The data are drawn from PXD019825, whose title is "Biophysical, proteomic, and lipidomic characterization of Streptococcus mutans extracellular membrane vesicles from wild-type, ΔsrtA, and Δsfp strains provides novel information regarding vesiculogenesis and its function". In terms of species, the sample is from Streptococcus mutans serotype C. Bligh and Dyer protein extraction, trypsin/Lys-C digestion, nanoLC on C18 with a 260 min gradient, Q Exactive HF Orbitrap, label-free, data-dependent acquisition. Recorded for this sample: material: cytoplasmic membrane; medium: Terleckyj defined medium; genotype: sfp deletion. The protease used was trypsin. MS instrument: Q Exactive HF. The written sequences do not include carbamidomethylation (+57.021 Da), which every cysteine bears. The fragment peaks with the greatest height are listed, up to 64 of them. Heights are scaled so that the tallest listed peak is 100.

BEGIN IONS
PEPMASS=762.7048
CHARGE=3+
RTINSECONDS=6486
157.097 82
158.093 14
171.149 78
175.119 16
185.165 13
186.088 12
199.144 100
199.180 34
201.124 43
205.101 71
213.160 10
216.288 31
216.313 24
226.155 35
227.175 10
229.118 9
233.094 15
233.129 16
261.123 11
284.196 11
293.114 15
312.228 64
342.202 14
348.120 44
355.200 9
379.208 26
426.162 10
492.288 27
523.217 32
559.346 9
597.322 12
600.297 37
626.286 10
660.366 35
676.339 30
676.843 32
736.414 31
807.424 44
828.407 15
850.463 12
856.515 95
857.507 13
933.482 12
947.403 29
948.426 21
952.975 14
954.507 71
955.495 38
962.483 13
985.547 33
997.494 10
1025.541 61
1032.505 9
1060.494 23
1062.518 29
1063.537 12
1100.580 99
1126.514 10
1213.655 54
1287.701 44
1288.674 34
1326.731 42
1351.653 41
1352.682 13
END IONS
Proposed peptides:
#1 NAQDLEYEANLAFFNSQLAK [high]
Modifications: none; Theoretical neutral mass: 2285.0964 Da; Mass error: -1.7 ppm; Neutral mass: 2285.093 Da; Residues whose order the peaks leave open: N1-A2, Q3-L11, N15-K20
Interpreted peaks:
y6: 660.366
y7: 807.424
y8: 954.507
y9: 1025.541
b2: 186.088
y2-NH3: 201.124
a2: 158.093
Another precursor seems to contribute: TMDIGGDKELPYFDLPKEM[+15.9949]NPFLGFR, charge 4, m/z 762.37; its peaks: y1 175.119, b2 233.094, b3 348.120, y3 379.208, y6 736.414, y8 997.494, b10 1060.494